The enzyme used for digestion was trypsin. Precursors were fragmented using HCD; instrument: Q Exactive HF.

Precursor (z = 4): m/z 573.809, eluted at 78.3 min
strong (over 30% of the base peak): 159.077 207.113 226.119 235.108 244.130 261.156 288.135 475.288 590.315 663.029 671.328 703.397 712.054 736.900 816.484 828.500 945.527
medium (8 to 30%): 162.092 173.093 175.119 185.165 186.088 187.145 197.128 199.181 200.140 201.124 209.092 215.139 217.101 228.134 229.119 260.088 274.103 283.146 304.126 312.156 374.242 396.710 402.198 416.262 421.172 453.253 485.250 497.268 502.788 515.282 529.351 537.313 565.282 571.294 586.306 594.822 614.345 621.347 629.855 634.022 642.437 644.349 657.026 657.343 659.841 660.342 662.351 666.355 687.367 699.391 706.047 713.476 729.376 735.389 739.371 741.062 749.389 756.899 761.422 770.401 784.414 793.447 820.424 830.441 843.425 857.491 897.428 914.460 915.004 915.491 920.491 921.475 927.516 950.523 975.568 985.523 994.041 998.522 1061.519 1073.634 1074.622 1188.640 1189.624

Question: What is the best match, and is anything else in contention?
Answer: ASFSADKLVDNAKELLDTLNK 99%

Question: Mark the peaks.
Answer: 261.156 -> y2 | 374.242 -> y3 | 475.288 -> y4 | 590.315 -> y5 | 703.397 -> y6 | 816.484 -> y7 | 945.527 -> y8 | 537.313 -> y9++ | 629.855 -> y11++ | 687.367 -> y12++ | 736.900 -> y13++ | 793.447 -> y14++ | 857.491 -> y15++ | 915.004 -> y16++ | 950.523 -> y17++ | 634.022 -> y17+++ | 994.041 -> y18++ | 663.029 -> y18+++ | 712.054 -> y19+++ | 741.062 -> y20+++ | 159.077 -> b2 | 820.424 -> b8 | 244.130 -> y2-NH3 | 927.516 -> y8-H2O | 621.347 -> y11-NH3++ | 985.523 -> y18-NH3++ | 288.135 -> b3-H2O | 402.198 -> b8-NH3++ | 186.088 -> int NA | 187.145 -> int TL-CO | 197.128 -> int TL-H2O | 200.140 -> int AK | 201.124 -> int LD-CO | 207.113 -> int SF-CO | 215.139 -> int TL | 228.134 -> int LN | 229.119 -> int LD | 235.108 -> int SF | 274.103 -> int SAD | 421.172 -> int FSAD